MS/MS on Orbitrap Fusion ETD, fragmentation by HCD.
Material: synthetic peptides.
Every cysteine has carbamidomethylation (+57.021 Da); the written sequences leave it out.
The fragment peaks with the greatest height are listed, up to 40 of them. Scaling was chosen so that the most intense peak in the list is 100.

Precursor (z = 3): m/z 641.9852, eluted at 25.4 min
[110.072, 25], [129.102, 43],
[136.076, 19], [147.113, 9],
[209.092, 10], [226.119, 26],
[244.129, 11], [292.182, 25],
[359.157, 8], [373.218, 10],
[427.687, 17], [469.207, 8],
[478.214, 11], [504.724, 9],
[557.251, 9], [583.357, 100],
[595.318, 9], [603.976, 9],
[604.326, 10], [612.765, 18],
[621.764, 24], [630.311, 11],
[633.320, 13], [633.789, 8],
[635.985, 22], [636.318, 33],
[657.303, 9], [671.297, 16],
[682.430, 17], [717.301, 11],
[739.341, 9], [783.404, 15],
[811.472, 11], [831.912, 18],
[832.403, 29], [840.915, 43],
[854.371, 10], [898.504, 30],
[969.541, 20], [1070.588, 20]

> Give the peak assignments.
ion	m/z
y3 +TPR	373.218
y5 +PL	583.357
y5^2+	292.182
y6 +V	682.430
y7 +E	811.472
y8 +S	898.504
y9 +A	969.541
y10 +T	1070.588
y11^2+ +H	604.326
y15^2+	783.404
y16^2+ +D	840.915
b2 +DK	244.129
b3 +D	359.157
b7	717.301
b8 +H	854.371
b8^2+	427.687
b9^2+ +T	478.214
b11^2+ +AS	557.251
b12^2+ +E	621.764
b13^2+ +V	671.297
y11-H2O^2+	595.318
y16-H2O^2+	831.912
y16-NH3^2+	832.403
b2-H2O	226.119
b9-H2O^2+	469.207
b10-H2O^2+	504.724
b12-H2O^2+	612.765
prec-H2O^3+	635.985
prec-NH3^3+	636.318
imm H	110.072

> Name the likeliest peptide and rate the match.
DKDGDSVHTASEVPLTPR [almost certain]

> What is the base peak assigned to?
The peak at m/z 583.357 is assigned to y5, which represents the last 5 residues (PLTPR), charge 1+.

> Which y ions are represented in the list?
y3, y5, y6, y7, y8, y9, y10, y11, y15 and y16.

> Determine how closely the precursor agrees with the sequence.
The deviation from the calculated m/z of 641.9851 is +0.2 ppm.